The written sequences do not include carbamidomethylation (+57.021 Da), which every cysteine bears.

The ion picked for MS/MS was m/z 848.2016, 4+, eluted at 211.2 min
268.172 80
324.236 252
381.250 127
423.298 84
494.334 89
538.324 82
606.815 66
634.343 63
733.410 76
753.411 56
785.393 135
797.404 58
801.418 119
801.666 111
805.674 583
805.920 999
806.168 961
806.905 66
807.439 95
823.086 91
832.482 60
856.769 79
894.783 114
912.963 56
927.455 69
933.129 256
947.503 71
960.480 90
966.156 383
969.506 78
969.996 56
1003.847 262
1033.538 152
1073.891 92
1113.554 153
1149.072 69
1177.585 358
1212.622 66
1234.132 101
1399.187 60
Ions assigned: 634.34 (y6), 733.41 (y7 +V), 832.48 (y8 +V), 947.50 (y9 +D), 1212.62 (y12 +HGA), 606.82 (y12 2+), 912.96 (y17 2+), 969.51 (y18 2+ +L), 1033.54 (y20 2+ +GA), 1113.55 (y21 2+ +C), 1149.07 (y22 2+ +A), 1177.59 (y23 2+ +G), 785.39 (y23 3+), 1234.13 (y24 2+ +L), 823.09 (y24 3+), 856.77 (y25 3+ +T), 894.78 (y26 3+ +N), 1399.19 (y27 2+ +D), 933.13 (y27 3+), 966.16 (y28 3+ +V), 1003.85 (y29 3+ +I), 1073.89 (y31 3+ +PL), 805.67 (y31 4+), 381.25 (b4), 494.33 (b5 +I), 423.30 (internal PLIV), 538.32 (internal PLIVD), 805.92 (y31 4+ 13C), 806.17 (y31 4+ 13C2)
Hits:
#1 GIPLIVDNTLGACGALMRPIDHGADVVVESATK: 90%
Modifications: only the fixed ones
Calculated monoisotopic mass: 3388.7483 Da
Intensity explained: 85%
Bonds covered: 18 of 32
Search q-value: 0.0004
Precursor neutral mass: 3388.777 Da

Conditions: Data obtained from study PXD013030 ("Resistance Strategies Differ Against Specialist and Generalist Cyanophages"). Recorded for this sample: organism: Synechococcus; treatment: cyanophage infection. Proteolysis: trypsin. These are HCD spectra acquired on Q Exactive.